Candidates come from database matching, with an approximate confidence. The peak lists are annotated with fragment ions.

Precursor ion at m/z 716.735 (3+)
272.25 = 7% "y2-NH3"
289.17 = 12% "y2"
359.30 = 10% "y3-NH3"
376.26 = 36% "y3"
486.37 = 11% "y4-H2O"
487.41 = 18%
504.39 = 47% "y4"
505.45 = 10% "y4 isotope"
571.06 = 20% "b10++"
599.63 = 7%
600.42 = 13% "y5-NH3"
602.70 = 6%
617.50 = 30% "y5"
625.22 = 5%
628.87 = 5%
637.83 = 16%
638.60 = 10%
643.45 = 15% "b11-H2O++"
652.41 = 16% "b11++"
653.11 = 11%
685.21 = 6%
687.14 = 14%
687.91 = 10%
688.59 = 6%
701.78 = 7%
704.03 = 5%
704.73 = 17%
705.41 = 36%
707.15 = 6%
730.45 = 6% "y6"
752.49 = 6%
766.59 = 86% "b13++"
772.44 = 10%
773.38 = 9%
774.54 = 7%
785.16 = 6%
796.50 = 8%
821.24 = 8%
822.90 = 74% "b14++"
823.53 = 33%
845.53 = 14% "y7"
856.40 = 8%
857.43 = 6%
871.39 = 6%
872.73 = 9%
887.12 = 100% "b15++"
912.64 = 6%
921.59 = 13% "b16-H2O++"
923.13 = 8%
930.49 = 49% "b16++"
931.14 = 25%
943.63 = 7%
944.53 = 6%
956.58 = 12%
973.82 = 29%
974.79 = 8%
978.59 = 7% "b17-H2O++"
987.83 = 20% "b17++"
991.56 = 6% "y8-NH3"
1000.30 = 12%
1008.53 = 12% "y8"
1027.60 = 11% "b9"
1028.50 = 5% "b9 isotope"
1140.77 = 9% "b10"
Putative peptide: LGLLRPDYVLYDILQSNR
Confidence in the match: 99%
Other contenders: none found
Modifications: none
Intensity explained: 60%
Bonds covered: 9 of 17
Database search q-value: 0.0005
Precursor neutral mass: 2147.183 Da
Order not fixed by the main ion series: L1-V9

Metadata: Species listed for the study: Bathymodiolus thermophilus and Bathymodiolus azoricus. The sample was digested using trypsin. Low-resolution MS/MS; allow 0.5 m/z on fragment masses.